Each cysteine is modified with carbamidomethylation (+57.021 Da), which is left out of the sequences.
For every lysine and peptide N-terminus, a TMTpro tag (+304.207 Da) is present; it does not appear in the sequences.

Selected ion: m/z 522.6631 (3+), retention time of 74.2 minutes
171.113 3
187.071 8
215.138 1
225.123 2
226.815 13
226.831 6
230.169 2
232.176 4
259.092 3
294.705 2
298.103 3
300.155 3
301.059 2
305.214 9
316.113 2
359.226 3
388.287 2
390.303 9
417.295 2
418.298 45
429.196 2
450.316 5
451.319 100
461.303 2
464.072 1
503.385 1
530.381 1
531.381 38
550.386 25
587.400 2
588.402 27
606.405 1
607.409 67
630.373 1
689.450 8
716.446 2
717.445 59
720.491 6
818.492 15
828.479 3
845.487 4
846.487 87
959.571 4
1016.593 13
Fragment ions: y1 +K (451.319), y2 +V (550.386), y3 +G (607.409), y4 +L (720.491), b1 +I (418.298), b2 +I (531.381), b3 +G (588.402), b4 +E (717.445), b5 +Q(deam) (846.487), b6 +L (959.571), b7 +G (1016.593), b5-H2O (828.479), a1 (390.303), a2 (503.385), a4 (689.450), a5 (818.492), internal-IG (171.113), internal-GE (187.071), internal-EQ(deam) (259.092), internal-GEQ(deam)-H2O (298.103), internal-IGE (300.155), internal-GEQ(deam) (316.113), internal-IGEQ(deam) (429.196), whole tag (305.214)
Possible identities:
  IIGEQ(deam)LGVK: very high
Modifications: deamidation on Q5
Molecular formula: C59[13C]14H126N12[15N]4O20
Monoisotopic mass: 1564.9685 Da
Bond coverage: 8 of 8
Order taken from the database: none

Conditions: Proteolytic enzyme: trypsin. The experiment used Orbitrap Fusion Lumos as its mass spectrometer.